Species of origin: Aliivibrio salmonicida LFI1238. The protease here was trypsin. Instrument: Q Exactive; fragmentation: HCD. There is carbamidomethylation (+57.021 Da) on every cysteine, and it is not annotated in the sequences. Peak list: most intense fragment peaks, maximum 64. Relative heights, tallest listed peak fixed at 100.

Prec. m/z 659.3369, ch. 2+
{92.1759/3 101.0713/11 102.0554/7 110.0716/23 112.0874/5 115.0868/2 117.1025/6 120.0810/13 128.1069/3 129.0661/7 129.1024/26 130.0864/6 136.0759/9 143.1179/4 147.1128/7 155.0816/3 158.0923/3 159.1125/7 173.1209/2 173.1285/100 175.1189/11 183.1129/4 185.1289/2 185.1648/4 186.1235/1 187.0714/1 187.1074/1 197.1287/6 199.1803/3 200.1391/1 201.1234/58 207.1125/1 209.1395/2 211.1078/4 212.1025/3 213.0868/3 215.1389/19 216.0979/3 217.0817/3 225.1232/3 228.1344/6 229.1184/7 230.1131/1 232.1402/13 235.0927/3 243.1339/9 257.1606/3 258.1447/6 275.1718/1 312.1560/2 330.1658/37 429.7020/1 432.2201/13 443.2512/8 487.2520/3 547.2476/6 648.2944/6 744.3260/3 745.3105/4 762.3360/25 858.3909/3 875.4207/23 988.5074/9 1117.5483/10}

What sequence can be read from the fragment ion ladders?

The precursor's neutral mass is 1316.659 Da, given m/z 659.3369 and charge 2+.

y-ion ladder, read starting at the C-terminus, from H2O plus a proton (19.018):
y1 175.1189: +156.1011 = R
y2 232.1402: +57.0213 = G
y4 432.2201: +200.0799 = a gap (could be A + E, in either order)
y5 547.2476: +115.0275 = D
y6 648.2944: +101.0468 = T
y7 762.3360: +114.0416 = N
y8 875.4207: +113.0847 = L/I
y9 988.5074: +113.0867 = L/I
y10 1117.5483: +129.0409 = E
Final y -> MH+: 200.12 = a gap (could be L/I + S, or T + V, in either order)

b series read N-terminus first; origin at a proton (1.007):
b2 201.1234: +200.1161 = a gap (could be L/I + S, or T + V, in either order)
b3 330.1658: +129.0424 = E
b4 443.2512: +113.0854 = L/I

The steps fix <gap 200.1161>ELLNTD<gap 200.0799>GR, where a mass stands for residues that they leave open. L = Leu or Ile.

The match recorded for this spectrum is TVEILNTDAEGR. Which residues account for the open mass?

Gap 200.1161 -> TV (200.116)
Gap 200.0799 -> AE (200.080)
Calculated mass 1316.657 Da; observed 1316.659 Da.

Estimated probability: 0.99
Assigned peaks:
ion	m/z
immonium E	102.06
immonium R-NH3	112.09
y(1)-NH3	158.09
a(2)	173.13
y(1)	175.12
b(2)-H2O	183.11
DA internal	187.07
LN-CO internal	200.14
b(2)	201.12
VE-H2O internal	211.11
EI-CO internal	215.14
NT internal	216.10
TD internal	217.08
EI-H2O internal	225.12
LN internal	228.13
VE internal	229.12
y(2)	232.14
EI internal	243.13
b(3)-H2O	312.16
b(3)	330.17
y(8)-NH3++	429.70
y(4)	432.22
b(4)	443.25
y(5)	547.25
y(6)	648.29
y(7)-H2O	744.33
y(7)-NH3	745.31
y(7)	762.34
y(8)-NH3	858.39
y(8)	875.42
y(9)	988.51
y(10)	1117.55